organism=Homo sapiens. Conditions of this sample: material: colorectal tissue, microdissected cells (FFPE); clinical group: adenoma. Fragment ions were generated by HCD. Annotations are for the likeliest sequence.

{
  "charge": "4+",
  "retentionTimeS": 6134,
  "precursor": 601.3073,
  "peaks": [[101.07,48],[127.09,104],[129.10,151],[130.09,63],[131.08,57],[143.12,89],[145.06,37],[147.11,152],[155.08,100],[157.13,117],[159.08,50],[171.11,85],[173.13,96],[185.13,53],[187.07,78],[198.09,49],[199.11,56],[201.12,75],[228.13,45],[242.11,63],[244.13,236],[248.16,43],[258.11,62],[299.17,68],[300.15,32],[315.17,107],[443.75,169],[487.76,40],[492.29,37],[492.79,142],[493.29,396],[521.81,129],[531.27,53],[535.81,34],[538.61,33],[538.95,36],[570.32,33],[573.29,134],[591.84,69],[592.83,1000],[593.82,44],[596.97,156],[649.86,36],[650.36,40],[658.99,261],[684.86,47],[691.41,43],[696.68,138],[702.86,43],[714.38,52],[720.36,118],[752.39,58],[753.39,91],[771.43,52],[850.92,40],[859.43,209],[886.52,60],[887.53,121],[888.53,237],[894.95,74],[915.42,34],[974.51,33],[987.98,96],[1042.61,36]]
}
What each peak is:
- y1 +K, 147.11
- y12²⁺, 684.86
- y13²⁺ +H, 753.39
- y15²⁺ +PD, 859.43
- y15³⁺, 573.29
- y16²⁺ +A, 894.95
- y16³⁺, 596.97
- y18²⁺ +GE, 987.98
- y18³⁺, 658.99
- y19³⁺ +L, 696.68
- y20³⁺ +A, 720.36
- b2 +SG, 145.06
- b3 +V, 244.13
- b4 +A, 315.17
- y1-H2O, 129.10
- y1-NH3, 130.09
- y15-NH3²⁺, 850.92
- int GVA, 228.13
- int GEA, 258.11
- int LGE, 300.15
- imm(Q), 101.07
Sequences that fit:
1. SGVALGEAPDHSYESLRVTSAQK: 0.90
Chemical formula: C102H164N30O37
Precursor mass error: +5.3 ppm
Explained intensity: 35%
Bonds covered: 9 of 22
Observed mass: 2401.200 Da